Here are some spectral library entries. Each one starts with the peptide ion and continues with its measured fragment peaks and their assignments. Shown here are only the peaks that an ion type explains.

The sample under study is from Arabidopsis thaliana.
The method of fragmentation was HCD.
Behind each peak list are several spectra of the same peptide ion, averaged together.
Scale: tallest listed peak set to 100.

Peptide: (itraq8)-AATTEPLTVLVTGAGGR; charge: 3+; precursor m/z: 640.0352
102.054,19 = Imm-E
158.092,26 = y1-NH3
173.128,21 = internal TV-CO
175.118,28 = y1
183.149,42 = internal PL-CO
185.164,22 = internal VL-CO
201.123,20 = internal TV
211.144,19 = internal PL
213.159,11 = internal VL
215.113,11 = y2-NH3
272.135,23 = y3-NH3
294.181,84 = internal PLT-H2O
312.191,20 = internal PLT
376.246,74 = b1
400.193,12 = y5-NH3
417.219,40 = y5
447.283,44 = b2
518.267,54 = y6
530.321,18 = b3-H2O
548.331,24 = b3
617.335,49 = y7
631.367,28 = b4-H2O
649.377,22 = b4
730.420,40 = y8
750.426,15 = a5
760.410,19 = b5-H2O
778.421,100 = b5
829.488,13 = y9
930.538,14 = y10
P(correct): 99%

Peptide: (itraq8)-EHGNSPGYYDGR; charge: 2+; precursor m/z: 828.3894
110.071,20 = Imm-H
136.076,19 = Imm-Y
155.081,7 = internal PG
158.092,12 = y1-NH3
175.119,12 = y1
195.087,7 = internal HG
215.114,11 = y2-NH3
232.140,100 = y2
242.113,3 = internal SPG
299.139,4 = internal NSP
309.132,3 = internal HGN
318.145,13 = internal PGY
330.141,5 = y3-NH3
347.168,5 = y3
396.163,4 = internal HGNS
406.258,6 = a1
434.252,37 = b1
481.208,3 = internal PGYY
492.244,2 = b7^2
493.205,3 = y4-NH3
510.230,4 = y4
543.316,7 = a2
571.310,7 = b2
596.234,10 = internal PGYYD
628.331,4 = b3
730.317,3 = y6
742.376,7 = b4
810.340,5 = y7-NH3
914.399,6 = y8
1028.443,3 = y9
1085.467,11 = y10
1222.525,6 = y11
P(correct): 99%

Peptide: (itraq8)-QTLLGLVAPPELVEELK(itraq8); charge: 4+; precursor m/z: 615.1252
102.055,23 = Imm-E
195.112,18 = internal PP
227.102,35 = internal PE
324.154,61 = internal PPE
340.186,26 = internal PEL
433.267,46 = b1
437.238,35 = internal PPEL
451.314,100 = y1
516.305,32 = b2-H2O
534.316,61 = b2
536.305,18 = internal PPELV
564.399,34 = y2
619.403,18 = a3
647.399,55 = b3
679.393,23 = y9^2
760.483,26 = b4
817.505,91 = b5
822.479,18 = y4
930.587,38 = b6
P(correct): 99%